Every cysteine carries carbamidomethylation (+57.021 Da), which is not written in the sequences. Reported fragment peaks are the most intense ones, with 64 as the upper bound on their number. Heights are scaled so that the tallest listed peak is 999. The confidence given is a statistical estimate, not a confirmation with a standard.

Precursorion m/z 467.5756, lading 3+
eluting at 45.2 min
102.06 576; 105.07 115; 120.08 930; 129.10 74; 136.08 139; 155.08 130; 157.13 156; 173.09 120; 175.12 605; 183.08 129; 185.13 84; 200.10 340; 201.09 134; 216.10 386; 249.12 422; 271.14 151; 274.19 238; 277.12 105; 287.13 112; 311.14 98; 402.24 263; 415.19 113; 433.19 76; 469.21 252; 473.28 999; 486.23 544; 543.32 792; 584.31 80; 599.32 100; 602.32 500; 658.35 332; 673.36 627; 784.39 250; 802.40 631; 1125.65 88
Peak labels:
mz,ion
102.06,Imm-E
157.13,int AI-CO
173.09,int EA-CO
175.12,y(1)+
183.08,int EA-H2O
185.13,int AI
200.10,int QA
201.09,int EA
216.10,b(2)+
271.14,int AQA
274.19,y(2)+
287.13,b(3)+
402.24,y(3)+
415.19,b(4)+
469.21,b(5)-NH3+
473.28,y(4)+
486.23,b(5)+
584.31,y(5)-H2O+
599.32,b(6)+
602.32,y(5)+
673.36,y(6)+
784.39,y(7)-H2O+
802.40,y(7)+
Candidates:
1) SQAQAIEAEAQVR: 0.99
Modifications: none | Share of listed intensity explained: 69% | Cleavages seen: 11 of 12 | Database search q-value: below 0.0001 | Observed mass: 1399.705 Da

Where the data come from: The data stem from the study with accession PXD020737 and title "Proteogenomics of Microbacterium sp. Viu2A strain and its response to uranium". Source species: Microbacterium sp. Experimental condition: strain: Viu2A. The protease here was trypsin. Spectra were acquired on Q Exactive HF.